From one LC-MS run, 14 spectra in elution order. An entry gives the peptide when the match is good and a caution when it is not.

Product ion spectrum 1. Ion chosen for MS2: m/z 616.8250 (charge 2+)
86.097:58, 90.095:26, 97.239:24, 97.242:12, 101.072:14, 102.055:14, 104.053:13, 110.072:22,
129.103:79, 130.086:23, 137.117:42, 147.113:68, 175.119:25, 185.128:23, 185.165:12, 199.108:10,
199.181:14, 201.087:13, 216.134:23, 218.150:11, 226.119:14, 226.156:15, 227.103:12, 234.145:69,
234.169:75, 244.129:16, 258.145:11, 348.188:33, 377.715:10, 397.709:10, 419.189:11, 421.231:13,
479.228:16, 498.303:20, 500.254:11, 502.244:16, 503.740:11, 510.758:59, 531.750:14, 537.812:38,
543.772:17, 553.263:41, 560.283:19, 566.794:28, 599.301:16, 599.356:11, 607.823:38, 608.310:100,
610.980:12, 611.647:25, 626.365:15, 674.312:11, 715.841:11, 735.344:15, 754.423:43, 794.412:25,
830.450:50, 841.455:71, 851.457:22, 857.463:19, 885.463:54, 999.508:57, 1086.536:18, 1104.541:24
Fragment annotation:
m/z 147.113: y1
m/z 234.145: y2
m/z 348.188: y3
m/z 479.228: y4
m/z 735.344: y6
m/z 503.740: y8++
m/z 560.283: y9++
m/z 498.303: b4
m/z 626.365: b5
m/z 754.423: b6
m/z 377.715: b6++
m/z 885.463: b7
m/z 999.508: b8
m/z 500.254: b8++
m/z 1086.536: b9
m/z 543.772: b9++
m/z 129.103: y1-H2O
m/z 130.086: y1-NH3
m/z 216.134: y2-H2O
m/z 199.181: a2
m/z 857.463: a7
m/z 607.823: precursor-H2O++
m/z 608.310: precursor-NH3++
m/z 86.097: L/I immonium
m/z 101.072: Q immonium
m/z 104.053: M immonium
Candidate peptides:
#1 ILRDQQMNSK (confidence 99%)
Calculated mass: 1231.6343 Da | Protein: Protein alan shepard (shep, Q8MSV2)

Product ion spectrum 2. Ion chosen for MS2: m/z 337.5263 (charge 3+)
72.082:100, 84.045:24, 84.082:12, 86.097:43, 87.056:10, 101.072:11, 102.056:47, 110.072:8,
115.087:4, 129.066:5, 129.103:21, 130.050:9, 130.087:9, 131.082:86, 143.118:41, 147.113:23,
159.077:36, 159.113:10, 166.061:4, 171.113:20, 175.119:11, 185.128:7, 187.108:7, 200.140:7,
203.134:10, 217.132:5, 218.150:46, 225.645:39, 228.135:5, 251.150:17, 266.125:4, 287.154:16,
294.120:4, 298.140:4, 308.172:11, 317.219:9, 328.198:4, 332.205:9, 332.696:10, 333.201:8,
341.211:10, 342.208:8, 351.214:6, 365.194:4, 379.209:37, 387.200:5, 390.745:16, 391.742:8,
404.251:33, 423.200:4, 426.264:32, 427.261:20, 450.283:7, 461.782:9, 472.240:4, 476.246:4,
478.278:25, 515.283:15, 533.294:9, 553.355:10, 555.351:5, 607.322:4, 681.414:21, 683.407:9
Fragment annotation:
m/z 147.113: y1
m/z 218.150: y2
m/z 317.219: y3
m/z 159.113: y3++
m/z 404.251: y4
m/z 533.294: y5
m/z 251.150: b2
m/z 308.172: b3
m/z 379.209: b4
m/z 478.278: b5
m/z 607.322: b6
m/z 129.103: y1-H2O
m/z 130.087: y1-NH3
m/z 200.140: y2-H2O
m/z 515.283: y5-H2O
m/z 351.214: a4
m/z 450.283: a5
m/z 228.135: int GAV
m/z 266.125: int HGA
m/z 365.194: int HGAV
m/z 72.082: V immonium
m/z 84.045: E-H2O immonium
m/z 84.082: K-NH3 immonium
m/z 86.097: L/I immonium
m/z 102.056: E immonium
m/z 110.072: H immonium
Candidate peptides:
#1 LHGAVESVAK (confidence 99%)
Calculated mass: 1009.5556 Da

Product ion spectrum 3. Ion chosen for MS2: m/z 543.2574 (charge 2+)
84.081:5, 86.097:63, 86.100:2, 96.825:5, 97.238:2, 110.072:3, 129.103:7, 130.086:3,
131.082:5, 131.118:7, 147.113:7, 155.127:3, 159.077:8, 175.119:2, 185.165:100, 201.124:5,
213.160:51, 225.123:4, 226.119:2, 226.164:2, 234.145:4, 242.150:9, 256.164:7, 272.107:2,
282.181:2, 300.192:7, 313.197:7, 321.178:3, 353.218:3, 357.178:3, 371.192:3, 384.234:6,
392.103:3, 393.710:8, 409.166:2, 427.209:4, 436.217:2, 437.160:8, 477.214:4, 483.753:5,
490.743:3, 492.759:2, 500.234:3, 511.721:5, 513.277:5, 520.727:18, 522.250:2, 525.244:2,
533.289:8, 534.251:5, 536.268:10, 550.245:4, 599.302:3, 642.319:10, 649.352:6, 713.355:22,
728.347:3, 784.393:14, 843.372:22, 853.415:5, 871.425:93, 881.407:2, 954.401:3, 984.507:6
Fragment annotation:
m/z 147.113: y1
m/z 234.145: y2
m/z 321.178: y3
m/z 225.123: y4++
m/z 536.268: y5
m/z 649.352: y6
m/z 393.710: y7++
m/z 437.160: b3
m/z 550.245: b4
m/z 129.103: y1-H2O
m/z 130.086: y1-NH3
m/z 272.107: a2
m/z 409.166: a3
m/z 522.250: a4
m/z 534.251: precursor-H2O++
m/z 84.081: K-NH3 immonium
m/z 86.097: L/I immonium
m/z 110.072: H immonium
Candidate peptides:
#1 C[+125.0477]AHLSQSSK (confidence 99%)
Calculated mass: 1084.4971 Da | Protein: Ran GTPase-activating protein (RanGAP, Q9VIW3)

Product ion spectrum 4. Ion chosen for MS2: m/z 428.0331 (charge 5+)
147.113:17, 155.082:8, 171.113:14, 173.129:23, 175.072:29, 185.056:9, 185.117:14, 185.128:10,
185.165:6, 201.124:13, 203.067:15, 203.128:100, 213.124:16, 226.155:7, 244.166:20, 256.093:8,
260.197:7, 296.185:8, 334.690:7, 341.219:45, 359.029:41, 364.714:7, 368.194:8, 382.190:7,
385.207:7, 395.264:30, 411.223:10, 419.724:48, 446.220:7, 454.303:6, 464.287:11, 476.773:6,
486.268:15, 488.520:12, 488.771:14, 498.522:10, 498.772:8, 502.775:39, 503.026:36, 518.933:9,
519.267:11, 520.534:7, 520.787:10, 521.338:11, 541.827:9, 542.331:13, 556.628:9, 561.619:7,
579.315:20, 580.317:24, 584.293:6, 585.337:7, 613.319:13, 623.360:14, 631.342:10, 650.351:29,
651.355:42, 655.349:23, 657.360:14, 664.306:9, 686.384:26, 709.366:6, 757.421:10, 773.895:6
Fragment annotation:
m/z 147.113: y1
m/z 244.166: y2
m/z 341.219: y3
m/z 171.113: y3++
m/z 454.303: y4
m/z 296.185: y5++
m/z 364.714: y6++
m/z 541.827: y9++
m/z 623.360: y10++
m/z 446.220: b9++
m/z 584.293: b11++
m/z 561.619: b15+++
m/z 226.155: y2-H2O
m/z 476.773: y8-NH3++
Candidate peptides:
#1 GAGPEKDHVYLQLHHLPPK (confidence 99%)
Calculated mass: 2135.1276 Da | Protein: Succinate dehydrogenase [ubiquinone] flavoprotein subunit, mitochondrial (SdhA, Q94523)

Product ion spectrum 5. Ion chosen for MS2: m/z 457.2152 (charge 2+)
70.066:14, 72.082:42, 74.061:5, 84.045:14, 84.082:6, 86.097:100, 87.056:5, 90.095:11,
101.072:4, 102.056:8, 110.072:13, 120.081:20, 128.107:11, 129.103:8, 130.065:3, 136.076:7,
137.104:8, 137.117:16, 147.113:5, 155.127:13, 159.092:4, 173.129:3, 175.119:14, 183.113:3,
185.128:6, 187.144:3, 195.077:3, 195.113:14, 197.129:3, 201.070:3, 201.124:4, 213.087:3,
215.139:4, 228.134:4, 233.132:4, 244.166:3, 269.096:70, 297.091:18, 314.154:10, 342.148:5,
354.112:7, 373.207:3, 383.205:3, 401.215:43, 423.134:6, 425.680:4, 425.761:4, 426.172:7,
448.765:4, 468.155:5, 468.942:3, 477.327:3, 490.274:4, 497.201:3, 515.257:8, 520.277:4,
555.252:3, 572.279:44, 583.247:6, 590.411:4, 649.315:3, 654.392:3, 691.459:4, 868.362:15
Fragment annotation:
m/z 175.119: y1
m/z 401.215: y3
m/z 515.257: y4
m/z 572.279: y5
m/z 342.148: b2
m/z 383.205: y3-H2O
m/z 555.252: y5-NH3
m/z 201.070: a1
m/z 314.154: a2
m/z 70.066: P immonium
m/z 84.045: E-H2O immonium
m/z 86.097: L/I immonium
m/z 87.056: N immonium
m/z 102.056: E immonium
Candidate peptides:
#1 C[+125.0477]LGNPER (confidence 90%)
Calculated mass: 912.4124 Da

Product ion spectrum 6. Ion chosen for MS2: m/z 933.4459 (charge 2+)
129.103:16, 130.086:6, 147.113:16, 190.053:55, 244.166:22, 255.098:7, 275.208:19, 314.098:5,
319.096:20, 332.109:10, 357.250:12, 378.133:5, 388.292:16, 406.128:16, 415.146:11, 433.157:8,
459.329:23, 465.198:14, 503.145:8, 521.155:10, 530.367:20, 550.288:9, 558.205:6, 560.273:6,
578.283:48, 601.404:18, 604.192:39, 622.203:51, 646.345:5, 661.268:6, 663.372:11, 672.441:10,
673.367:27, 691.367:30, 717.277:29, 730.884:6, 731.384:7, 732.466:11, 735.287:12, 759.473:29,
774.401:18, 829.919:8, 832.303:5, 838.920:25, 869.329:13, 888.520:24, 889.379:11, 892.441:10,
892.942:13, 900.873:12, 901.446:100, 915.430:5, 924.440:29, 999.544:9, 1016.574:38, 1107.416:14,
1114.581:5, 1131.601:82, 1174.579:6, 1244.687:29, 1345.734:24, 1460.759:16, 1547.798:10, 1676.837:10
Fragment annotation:
m/z 147.113: y1
m/z 275.208: y2
m/z 388.292: y3
m/z 459.329: y4
m/z 530.367: y5
m/z 601.404: y6
m/z 672.441: y7
m/z 759.473: y8
m/z 888.520: y9
m/z 1016.574: y10
m/z 1131.601: y11
m/z 1244.687: y12
m/z 1345.734: y13
m/z 673.367: y13++
m/z 1460.759: y14
m/z 730.884: y14++
m/z 1547.798: y15
m/z 774.401: y15++
m/z 1676.837: y16
m/z 838.920: y16++
m/z 190.053: b1
m/z 319.096: b2
m/z 406.128: b3
m/z 521.155: b4
m/z 622.203: b5
m/z 735.287: b6
m/z 1107.416: b9
m/z 129.103: y1-H2O
m/z 130.086: y1-NH3
m/z 999.544: y10-NH3
m/z 1114.581: y11-NH3
m/z 829.919: y16-H2O++
m/z 255.098: b2-CH4SO
m/z 503.145: b4-H2O
m/z 558.205: b5-CH4SO
m/z 604.192: b5-H2O
m/z 717.277: b6-H2O
m/z 832.303: b7-H2O
m/z 378.133: a3
m/z 901.446: precursor-CH4SO++
m/z 924.440: precursor-H2O++
m/z 314.098: int ESD-H2O
m/z 332.109: int ESD
m/z 433.157: int ESDT
m/z 731.384: y14++ isotope
Candidate peptides:
#1 [+42.0106]-M[+15.9949]ESDTLDQESAAAALKK (confidence 99%)
Calculated mass: 1864.8724 Da | Protein: Misexpression suppressor of ras 6, isoform B (MESR6, M9PI97)

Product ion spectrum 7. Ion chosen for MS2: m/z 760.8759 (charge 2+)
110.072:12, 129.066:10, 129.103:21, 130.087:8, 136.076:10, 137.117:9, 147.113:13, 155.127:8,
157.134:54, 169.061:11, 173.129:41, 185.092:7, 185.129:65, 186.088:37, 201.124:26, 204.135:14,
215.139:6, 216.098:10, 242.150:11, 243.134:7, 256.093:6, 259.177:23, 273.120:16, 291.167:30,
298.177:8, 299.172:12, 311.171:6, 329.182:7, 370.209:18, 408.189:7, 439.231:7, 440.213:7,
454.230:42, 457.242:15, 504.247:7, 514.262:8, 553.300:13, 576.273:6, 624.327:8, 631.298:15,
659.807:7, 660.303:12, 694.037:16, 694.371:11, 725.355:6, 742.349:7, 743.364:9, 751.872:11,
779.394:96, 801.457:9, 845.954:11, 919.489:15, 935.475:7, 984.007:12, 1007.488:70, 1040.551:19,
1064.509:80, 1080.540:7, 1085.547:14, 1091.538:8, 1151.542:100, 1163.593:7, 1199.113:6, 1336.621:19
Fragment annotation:
m/z 147.113: y1
m/z 204.135: y2
m/z 291.167: y3
m/z 454.230: y4
m/z 553.300: y5
m/z 779.394: y7
m/z 1007.488: y9
m/z 504.247: y9++
m/z 1064.509: y10
m/z 1151.542: y11
m/z 576.273: y11++
m/z 1336.621: y13
m/z 725.355: y14++
m/z 185.129: b2
m/z 242.150: b3
m/z 370.209: b4
m/z 457.242: b5
m/z 514.262: b6
m/z 742.349: b8
m/z 129.103: y1-H2O
m/z 130.087: y1-NH3
m/z 631.298: y12-H2O++
m/z 659.807: y13-H2O++
m/z 660.303: y13-NH3++
m/z 439.231: b5-H2O
m/z 440.213: b5-NH3
m/z 157.134: a2
m/z 751.872: precursor-H2O++
m/z 186.088: int GQ
m/z 216.098: int QS
m/z 273.120: int GQS
m/z 299.172: int LGQ
m/z 136.076: Y immonium
Candidate peptides:
#1 ALGQSGPMPEVYSGK (confidence 99%)
Calculated mass: 1519.7341 Da | Protein: RE73310p (CG30493;CG30496;l(2)08492, Q7JRC9)

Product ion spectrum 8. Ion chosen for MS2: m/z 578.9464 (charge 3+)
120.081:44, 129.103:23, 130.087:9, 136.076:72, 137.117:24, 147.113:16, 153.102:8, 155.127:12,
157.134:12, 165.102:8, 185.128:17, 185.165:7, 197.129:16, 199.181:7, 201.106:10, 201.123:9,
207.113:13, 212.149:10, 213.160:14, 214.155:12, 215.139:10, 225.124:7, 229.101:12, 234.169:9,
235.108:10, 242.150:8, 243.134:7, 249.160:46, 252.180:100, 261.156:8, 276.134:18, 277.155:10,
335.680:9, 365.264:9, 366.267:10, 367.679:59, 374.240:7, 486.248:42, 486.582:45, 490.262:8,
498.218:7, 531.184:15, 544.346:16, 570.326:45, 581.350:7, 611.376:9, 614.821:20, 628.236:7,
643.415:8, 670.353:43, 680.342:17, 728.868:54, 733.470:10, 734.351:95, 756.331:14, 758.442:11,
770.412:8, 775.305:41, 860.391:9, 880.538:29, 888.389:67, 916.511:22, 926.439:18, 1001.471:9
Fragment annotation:
m/z 147.113: y1
m/z 490.262: y5
m/z 734.351: y7
m/z 367.679: y7++
m/z 531.184: b4
m/z 628.236: b5
m/z 775.305: b6
m/z 888.389: b7
m/z 1001.471: b8
m/z 129.103: y1-H2O
m/z 130.087: y1-NH3
m/z 201.123: y2-NH3
m/z 670.353: y7-CH4SO
m/z 335.680: y7-CH4SO++
m/z 860.391: a7
m/z 120.081: F immonium
m/z 136.076: Y immonium
Candidate peptides:
#1 YHDDPFLIPM[+15.9949]SNAAK (confidence 98%)
Calculated mass: 1733.8083 Da | Protein: Small ribosomal subunit protein mS39 (Ptcd3, A1Z9A8)

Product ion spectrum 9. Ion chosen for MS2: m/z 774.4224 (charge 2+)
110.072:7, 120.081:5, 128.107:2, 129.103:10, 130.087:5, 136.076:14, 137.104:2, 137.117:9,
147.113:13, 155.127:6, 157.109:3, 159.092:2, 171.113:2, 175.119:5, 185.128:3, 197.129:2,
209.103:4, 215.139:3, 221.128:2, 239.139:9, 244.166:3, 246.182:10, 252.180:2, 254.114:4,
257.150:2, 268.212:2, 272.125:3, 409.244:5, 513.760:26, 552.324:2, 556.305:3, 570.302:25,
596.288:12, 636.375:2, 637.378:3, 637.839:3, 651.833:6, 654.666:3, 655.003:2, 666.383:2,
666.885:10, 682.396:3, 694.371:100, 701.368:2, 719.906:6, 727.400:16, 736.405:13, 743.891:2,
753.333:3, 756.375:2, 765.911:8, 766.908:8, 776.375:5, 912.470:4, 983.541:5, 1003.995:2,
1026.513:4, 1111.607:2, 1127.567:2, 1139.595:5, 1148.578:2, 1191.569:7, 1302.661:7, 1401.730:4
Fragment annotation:
m/z 147.113: y1
m/z 246.182: y2
m/z 409.244: y3
m/z 636.375: y5
m/z 756.375: b6
m/z 912.470: b8
m/z 1026.513: b9
m/z 513.760: b9++
m/z 1139.595: b10
m/z 570.302: b10++
m/z 1302.661: b11
m/z 651.833: b11++
m/z 1401.730: b12
m/z 701.368: b12++
m/z 129.103: y1-H2O
m/z 130.087: y1-NH3
m/z 1111.607: a10
m/z 765.911: precursor-NH3++
m/z 110.072: H immonium
m/z 120.081: F immonium
m/z 136.076: Y immonium
Candidate peptides:
#1 RHESVFGVNLYVK (confidence 99%)
Calculated mass: 1546.8256 Da | Protein: Polyadenylate-binding protein (pAbp, P21187)

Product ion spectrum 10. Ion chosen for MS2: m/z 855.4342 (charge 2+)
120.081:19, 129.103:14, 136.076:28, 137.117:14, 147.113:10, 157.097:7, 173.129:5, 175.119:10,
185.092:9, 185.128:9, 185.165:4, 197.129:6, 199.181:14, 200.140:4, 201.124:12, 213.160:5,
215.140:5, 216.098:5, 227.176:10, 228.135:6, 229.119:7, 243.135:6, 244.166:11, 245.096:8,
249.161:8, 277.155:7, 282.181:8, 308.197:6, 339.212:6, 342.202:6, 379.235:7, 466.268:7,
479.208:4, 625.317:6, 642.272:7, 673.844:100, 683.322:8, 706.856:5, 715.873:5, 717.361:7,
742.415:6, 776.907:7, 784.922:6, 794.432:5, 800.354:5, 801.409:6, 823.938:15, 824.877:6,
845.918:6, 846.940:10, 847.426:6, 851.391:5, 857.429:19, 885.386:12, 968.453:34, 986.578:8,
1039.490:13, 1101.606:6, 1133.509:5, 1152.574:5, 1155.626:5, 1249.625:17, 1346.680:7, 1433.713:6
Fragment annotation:
m/z 147.113: y1
m/z 244.166: y2
m/z 683.322: y5
m/z 968.453: y8
m/z 1039.490: y9
m/z 1152.574: y10
m/z 1249.625: y11
m/z 625.317: y11++
m/z 1346.680: y12
m/z 673.844: y12++
m/z 1433.713: y13
m/z 717.361: y13++
m/z 277.155: b2
m/z 742.415: b7
m/z 129.103: y1-H2O
m/z 249.161: a2
m/z 157.097: int SP-CO
m/z 173.129: int LS-CO
m/z 185.092: int SP
m/z 185.128: int LA
m/z 201.124: int LS
m/z 282.181: int PLA
m/z 308.197: int PPL
m/z 379.235: int PPLA
m/z 136.076: Y immonium
Candidate peptides:
#1 YLSPPLAPTSPNC[+125.0477]PK (confidence 99%)
Calculated mass: 1708.8494 Da | Protein: Uncharacterized protein, isoform B (Dmel\CG11710, Q9VRA1)

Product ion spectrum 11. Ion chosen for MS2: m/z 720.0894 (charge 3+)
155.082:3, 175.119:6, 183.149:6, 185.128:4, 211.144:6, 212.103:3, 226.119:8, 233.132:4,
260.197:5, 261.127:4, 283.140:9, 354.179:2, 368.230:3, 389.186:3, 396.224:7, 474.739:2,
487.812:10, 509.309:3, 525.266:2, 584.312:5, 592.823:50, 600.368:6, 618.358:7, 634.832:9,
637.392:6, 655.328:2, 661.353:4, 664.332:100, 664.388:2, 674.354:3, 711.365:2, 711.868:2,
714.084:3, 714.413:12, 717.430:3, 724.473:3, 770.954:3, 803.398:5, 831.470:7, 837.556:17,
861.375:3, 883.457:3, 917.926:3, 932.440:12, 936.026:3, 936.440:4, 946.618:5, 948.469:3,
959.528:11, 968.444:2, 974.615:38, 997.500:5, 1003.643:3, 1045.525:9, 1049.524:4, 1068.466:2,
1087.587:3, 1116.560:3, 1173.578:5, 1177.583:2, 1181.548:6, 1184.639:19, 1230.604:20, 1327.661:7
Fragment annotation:
m/z 175.119: y1
m/z 618.358: y6
m/z 717.430: y7
m/z 831.470: y8
m/z 959.528: y9
m/z 1087.587: y10
m/z 1184.639: y11
m/z 592.823: y11++
m/z 661.353: y12++
m/z 724.473: b6
m/z 837.556: b7
m/z 974.615: b8
m/z 487.812: b8++
m/z 600.368: b10++
m/z 770.954: b13++
m/z 936.026: b17++
m/z 584.312: y11-NH3++
m/z 946.618: a8
m/z 714.084: precursor-H2O+++
m/z 714.413: precursor-NH3+++
m/z 185.128: int AL
m/z 226.119: int PQ
m/z 354.179: int PQQ
Candidate peptides:
#1 RLVELLLHPQQNVSTAALR (confidence 50%)
#2 RLVELLIHPQQNVSTAALR (confidence 50%)
The I/L forms fit the peaks equally well.
Likely also present: IPGGAIEESC[+125.0477]VLK, 2+, precursor 720.88. Ions: b2 211.144, y2 260.197, b5 396.224, b6 509.309, y5 674.354, y6 803.398, y7 932.440, y8 1045.525, y9 1116.560, y10 1173.578, b11 1181.548, y11 1230.604, y12 1327.661

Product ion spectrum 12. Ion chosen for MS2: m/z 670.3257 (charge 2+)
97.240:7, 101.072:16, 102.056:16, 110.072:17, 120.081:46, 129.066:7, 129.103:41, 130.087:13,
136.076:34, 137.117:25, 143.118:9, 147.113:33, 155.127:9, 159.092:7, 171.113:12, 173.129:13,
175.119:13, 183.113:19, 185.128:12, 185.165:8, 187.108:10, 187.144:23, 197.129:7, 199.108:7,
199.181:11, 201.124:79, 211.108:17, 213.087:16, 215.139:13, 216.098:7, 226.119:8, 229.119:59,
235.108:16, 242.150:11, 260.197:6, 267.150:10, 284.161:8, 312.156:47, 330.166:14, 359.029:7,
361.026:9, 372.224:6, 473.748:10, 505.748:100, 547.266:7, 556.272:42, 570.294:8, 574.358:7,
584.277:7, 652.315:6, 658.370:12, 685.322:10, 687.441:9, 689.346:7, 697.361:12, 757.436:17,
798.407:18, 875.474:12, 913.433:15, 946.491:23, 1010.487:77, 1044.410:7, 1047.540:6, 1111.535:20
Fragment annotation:
m/z 147.113: y1
m/z 260.197: y2
m/z 570.294: y4
m/z 685.322: y5
m/z 798.407: y6
m/z 913.433: y7
m/z 1010.487: y8
m/z 505.748: y8++
m/z 1111.535: y9
m/z 556.272: y9++
m/z 229.119: b2
m/z 330.166: b3
m/z 129.103: y1-H2O
m/z 130.087: y1-NH3
m/z 946.491: y8-CH4SO
m/z 473.748: y8-CH4SO++
m/z 1047.540: y9-CH4SO
m/z 547.266: y9-H2O++
m/z 211.108: b2-H2O
m/z 312.156: b3-H2O
m/z 102.056: a1
m/z 201.124: a2
m/z 171.113: int TP-CO
m/z 199.108: int TP
m/z 213.087: int PD
m/z 136.076: Y immonium
Candidate peptides:
#1 EVTPDLDM[+15.9949]YLK (confidence 99%)
Calculated mass: 1338.6377 Da | Protein: LD29542p (Rbsn-5, Q9VLS5)

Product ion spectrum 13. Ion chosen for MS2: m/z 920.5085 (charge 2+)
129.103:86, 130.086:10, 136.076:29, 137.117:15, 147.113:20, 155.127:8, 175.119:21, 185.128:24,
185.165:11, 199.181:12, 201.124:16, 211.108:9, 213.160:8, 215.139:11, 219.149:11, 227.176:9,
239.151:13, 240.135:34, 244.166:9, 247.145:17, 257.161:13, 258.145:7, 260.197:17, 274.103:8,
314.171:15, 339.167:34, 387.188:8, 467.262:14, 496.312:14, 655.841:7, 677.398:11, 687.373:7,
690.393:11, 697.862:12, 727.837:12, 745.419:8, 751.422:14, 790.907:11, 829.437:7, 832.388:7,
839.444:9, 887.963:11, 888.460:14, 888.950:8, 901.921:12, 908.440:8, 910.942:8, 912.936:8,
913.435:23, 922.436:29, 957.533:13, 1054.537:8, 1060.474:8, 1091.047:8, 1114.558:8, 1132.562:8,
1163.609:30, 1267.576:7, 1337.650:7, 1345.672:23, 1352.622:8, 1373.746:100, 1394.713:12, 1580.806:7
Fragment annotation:
m/z 147.113: y1
m/z 260.197: y2
m/z 1163.609: y11
m/z 1373.746: y13
m/z 687.373: y13++
m/z 751.422: y14++
m/z 211.108: b2
m/z 339.167: b3
m/z 467.262: b4
m/z 677.398: b6
m/z 655.841: b12++
m/z 1580.806: b15
m/z 790.907: b15++
m/z 129.103: y1-H2O
m/z 130.086: y1-NH3
m/z 136.076: Y immonium
Candidate peptides:
#1 [-17.0265]-QVQKPIGGYENLGNVIK (confidence 90%)
Calculated mass: 1838.9890 Da | Protein: ADP-ribosylarginine hydrolase CG2909 (CG2909, Q9W2W5)

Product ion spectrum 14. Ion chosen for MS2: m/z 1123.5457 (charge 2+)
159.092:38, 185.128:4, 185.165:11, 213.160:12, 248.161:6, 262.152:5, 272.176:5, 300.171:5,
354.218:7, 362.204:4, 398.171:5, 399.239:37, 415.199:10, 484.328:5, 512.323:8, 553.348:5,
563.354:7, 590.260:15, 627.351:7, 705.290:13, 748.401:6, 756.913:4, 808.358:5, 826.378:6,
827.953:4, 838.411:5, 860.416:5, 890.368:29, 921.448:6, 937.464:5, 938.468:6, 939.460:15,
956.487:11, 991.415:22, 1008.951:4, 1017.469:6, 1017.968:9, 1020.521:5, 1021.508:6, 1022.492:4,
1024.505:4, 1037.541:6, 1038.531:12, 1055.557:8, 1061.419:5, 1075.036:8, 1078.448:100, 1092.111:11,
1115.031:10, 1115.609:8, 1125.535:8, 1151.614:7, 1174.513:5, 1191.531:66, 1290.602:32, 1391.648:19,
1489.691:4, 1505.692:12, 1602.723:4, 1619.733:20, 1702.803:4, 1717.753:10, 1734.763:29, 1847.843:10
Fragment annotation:
m/z 248.161: y2
m/z 362.204: y3
m/z 590.260: y4
m/z 705.290: y5
m/z 890.368: y7
m/z 991.415: y8
m/z 1078.448: y9
m/z 1191.531: y10
m/z 1290.602: y11
m/z 1391.648: y12
m/z 1505.692: y13
m/z 1619.733: y14
m/z 1734.763: y15
m/z 1847.843: y16
m/z 1017.469: y17++
m/z 213.160: b2
m/z 399.239: b3
m/z 512.323: b4
m/z 627.351: b5
m/z 956.487: b8
m/z 1055.557: b9
m/z 1061.419: y9-NH3
m/z 1174.513: y10-NH3
m/z 1008.951: y17-NH3++
m/z 838.411: b7-NH3
m/z 938.468: b8-H2O
m/z 939.460: b8-NH3
m/z 1037.541: b9-H2O
m/z 1038.531: b9-NH3
m/z 1151.614: b10-NH3
m/z 185.165: a2
m/z 484.328: a4
m/z 1115.031: precursor-NH3++
m/z 272.176: int WL-CO
m/z 300.171: int WL
m/z 415.199: int WLD
m/z 159.092: W immonium
m/z 1017.968: y17++ isotope
Candidate peptides:
#1 LVWLDNNTVISTGQDC[+125.0477]NTK (confidence 99%)
Calculated mass: 2245.0685 Da

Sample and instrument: The biological material was derived from Drosophila melanogaster. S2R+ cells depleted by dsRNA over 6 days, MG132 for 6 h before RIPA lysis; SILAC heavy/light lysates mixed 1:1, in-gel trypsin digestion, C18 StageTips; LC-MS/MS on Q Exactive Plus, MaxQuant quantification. Conditions of this sample: strain: S2R+; material: cells; silac mix: Hakai knockdown (heavy) vs lacZ control knockdown (light), forward. The proteins underwent trypsin digestion. Precursors were fragmented using HCD; instrument: Q Exactive Plus.